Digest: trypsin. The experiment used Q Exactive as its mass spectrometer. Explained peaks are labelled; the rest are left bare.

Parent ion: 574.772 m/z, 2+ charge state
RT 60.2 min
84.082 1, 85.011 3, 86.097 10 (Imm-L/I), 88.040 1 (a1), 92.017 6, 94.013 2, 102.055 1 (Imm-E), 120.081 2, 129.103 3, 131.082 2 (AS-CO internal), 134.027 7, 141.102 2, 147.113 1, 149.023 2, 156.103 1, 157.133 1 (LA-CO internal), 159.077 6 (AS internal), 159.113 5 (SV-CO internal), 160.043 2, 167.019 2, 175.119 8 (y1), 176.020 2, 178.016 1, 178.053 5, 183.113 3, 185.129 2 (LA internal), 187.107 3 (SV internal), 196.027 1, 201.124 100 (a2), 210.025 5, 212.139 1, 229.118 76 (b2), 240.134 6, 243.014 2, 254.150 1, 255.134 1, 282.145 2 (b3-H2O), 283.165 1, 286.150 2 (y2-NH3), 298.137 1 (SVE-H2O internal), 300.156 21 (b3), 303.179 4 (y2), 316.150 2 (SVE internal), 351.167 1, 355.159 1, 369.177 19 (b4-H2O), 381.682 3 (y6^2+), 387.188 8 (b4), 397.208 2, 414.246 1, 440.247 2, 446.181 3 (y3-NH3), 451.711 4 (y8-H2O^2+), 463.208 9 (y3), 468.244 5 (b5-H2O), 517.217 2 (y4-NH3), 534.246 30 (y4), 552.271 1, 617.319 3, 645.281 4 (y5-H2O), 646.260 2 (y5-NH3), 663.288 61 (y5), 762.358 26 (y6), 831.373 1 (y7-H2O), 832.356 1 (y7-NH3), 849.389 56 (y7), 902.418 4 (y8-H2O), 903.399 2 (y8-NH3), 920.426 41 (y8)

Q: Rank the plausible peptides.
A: DLASVEAC[Carbamidomethyl]QR (confidence 0.99)

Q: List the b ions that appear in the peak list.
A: b2, b3 and b4.

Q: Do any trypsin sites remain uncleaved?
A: It has none.